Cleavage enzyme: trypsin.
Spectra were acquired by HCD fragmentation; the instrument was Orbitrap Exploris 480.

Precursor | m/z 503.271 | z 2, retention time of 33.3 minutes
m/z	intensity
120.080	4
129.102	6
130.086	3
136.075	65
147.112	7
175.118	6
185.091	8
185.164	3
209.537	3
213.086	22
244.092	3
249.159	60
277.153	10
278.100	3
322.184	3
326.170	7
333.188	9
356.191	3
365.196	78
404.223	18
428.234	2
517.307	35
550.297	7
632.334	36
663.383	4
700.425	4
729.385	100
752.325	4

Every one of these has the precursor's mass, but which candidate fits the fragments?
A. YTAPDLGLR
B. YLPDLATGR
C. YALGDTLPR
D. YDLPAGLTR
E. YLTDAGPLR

YLPDLATGR (B).

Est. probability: 99%
Fragment annotation: imm(Y) = 136.08 | y1 = 175.12 | internal PD-CO = 185.09 | internal PD = 213.09 | a2 = 249.16 | b2 = 277.15 | internal LPD = 326.17 | y3 = 333.19 | y7++ = 365.20 | y4 = 404.22 | y5 = 517.31 | y6 = 632.33 | y7 = 729.39